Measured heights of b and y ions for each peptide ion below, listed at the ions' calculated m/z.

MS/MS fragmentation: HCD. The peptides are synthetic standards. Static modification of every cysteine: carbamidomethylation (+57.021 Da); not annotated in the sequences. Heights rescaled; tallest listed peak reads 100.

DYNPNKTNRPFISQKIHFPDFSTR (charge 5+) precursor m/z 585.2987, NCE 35
(175.119 : 49) [y1]
(255.637 : 3) [y4^2]
(276.167 : 14) [y2]
(279.098 : 43) [b2]
(361.677 : 83) [y6^2]
(363.199 : 49) [y3]
(393.140 : 9) [b3]
(435.211 : 14) [y7^2]
(503.741 : 20) [y8^2]
(510.267 : 77) [y4]
(560.283 : 6) [y9^2]
(624.330 : 9) [y10^2]
(625.294 : 46) [y5]
(659.355 : 3) [y16^3]
(674.326 : 11) [b11^2]
(685.357 : 20) [b17^3]
(697.369 : 9) [y17^3]
(722.347 : 100) [y6]
(731.052 : 11) [y18^3]
(731.875 : 9) [y12^2]
(734.380 : 9) [b18^3]
(773.750 : 9) [y19^3]
(788.418 : 3) [y13^2]
(811.764 : 11) [y20^3]
(844.115 : 3) [y21^3]
(869.415 : 20) [y7]
(1006.474 : 9) [y8]

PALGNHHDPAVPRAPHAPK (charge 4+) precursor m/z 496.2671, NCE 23
(169.097 : 20) [b2]
(244.166 : 20) [y2]
(421.699 : 60) [b8^2]
(464.921 : 40) [y13^3]
(567.629 : 20) [y16^3]
(570.835 : 80) [y11^2]
(580.301 : 40) [b17^3]
(605.324 : 100) [y17^3]
(628.349 : 40) [y12^2]
(629.003 : 60) [y18^3]

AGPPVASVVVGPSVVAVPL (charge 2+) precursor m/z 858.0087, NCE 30
(226.119 : 1) [b3]
(229.155 : 100) [y2]
(323.171 : 3) [b4]
(328.223 : 3) [y3]
(422.240 : 9) [b5]
(493.277 : 10) [b6]
(580.309 : 2) [b7]
(679.377 : 7) [b8]
(778.446 : 12) [b9]
(877.514 : 17) [b10]
(934.536 : 6) [b11]
(1118.620 : 2) [b13]
(1217.689 : 5) [b14]
(1316.757 : 2) [b15]
(1387.794 : 4) [b16]
(1486.863 : 4) [b17]